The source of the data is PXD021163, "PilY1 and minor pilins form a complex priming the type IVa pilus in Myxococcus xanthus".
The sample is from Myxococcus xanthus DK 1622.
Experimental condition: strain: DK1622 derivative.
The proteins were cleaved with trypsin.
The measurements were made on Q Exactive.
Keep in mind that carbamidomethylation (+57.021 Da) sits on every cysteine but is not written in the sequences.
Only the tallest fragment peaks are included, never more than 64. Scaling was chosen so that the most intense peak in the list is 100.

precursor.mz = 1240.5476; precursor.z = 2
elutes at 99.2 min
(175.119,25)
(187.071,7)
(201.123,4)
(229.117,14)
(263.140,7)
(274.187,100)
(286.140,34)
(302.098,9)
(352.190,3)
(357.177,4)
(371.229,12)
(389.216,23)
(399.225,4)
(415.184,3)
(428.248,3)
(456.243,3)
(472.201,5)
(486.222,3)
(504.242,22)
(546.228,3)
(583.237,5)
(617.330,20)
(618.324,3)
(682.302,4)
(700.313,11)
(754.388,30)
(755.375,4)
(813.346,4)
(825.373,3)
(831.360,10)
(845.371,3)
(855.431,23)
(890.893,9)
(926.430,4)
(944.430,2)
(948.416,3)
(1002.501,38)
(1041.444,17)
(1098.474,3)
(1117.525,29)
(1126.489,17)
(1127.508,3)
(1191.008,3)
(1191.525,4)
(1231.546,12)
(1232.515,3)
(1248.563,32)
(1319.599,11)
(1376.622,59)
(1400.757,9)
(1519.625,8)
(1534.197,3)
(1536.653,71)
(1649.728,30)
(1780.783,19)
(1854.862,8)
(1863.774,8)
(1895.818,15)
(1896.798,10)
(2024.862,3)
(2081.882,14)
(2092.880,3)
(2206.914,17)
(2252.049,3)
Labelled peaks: 175.119 -> y1; 187.071 -> int EG; 201.123 -> a2; 229.117 -> b2; 274.187 -> y2; 286.140 -> b3; 302.098 -> int GED; 357.177 -> int EGIG; 371.229 -> a4; 389.216 -> y3; 399.225 -> b4; 415.184 -> int IGED; 428.248 -> a5; 456.243 -> b5; 486.222 -> y4-18; 504.242 -> y4; 617.330 -> y5; 682.302 -> b7-18; 700.313 -> b7; 754.388 -> y6; 813.346 -> b8-18; 825.373 -> y14^2; 831.360 -> b8; 855.431 -> y7; 890.893 -> y15^2; 926.430 -> b9-18; 944.430 -> b9; 948.416 -> y16^2; 1002.501 -> y8; 1041.444 -> y18^2; 1117.525 -> y9; 1126.489 -> y20^2; 1191.008 -> y21^2; 1231.546 -> p-18^2; 1232.515 -> b12; 1248.563 -> y10; 1319.599 -> y11; 1376.622 -> y12; 1519.625 -> y13-17; 1536.653 -> y13; 1649.728 -> y14; 1780.783 -> y15; 1863.774 -> b17; 1895.818 -> y16; 2024.862 -> y17; 2081.882 -> y18; 2206.914 -> b20
Leading candidate: VEGIGEDMLCGAMDFTHLDDVR
Posterior probability: 99%
Formula: C103H162N28O37S3 | Precursor mass error: -0.5 ppm | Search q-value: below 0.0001 | Protein match: Cystathionine beta-synthase (MXAN_2041, Q1DAQ3) | Residues: 229-250 | Protein's organism: Myxococcus xanthus | Measured neutral mass: 2479.081 Da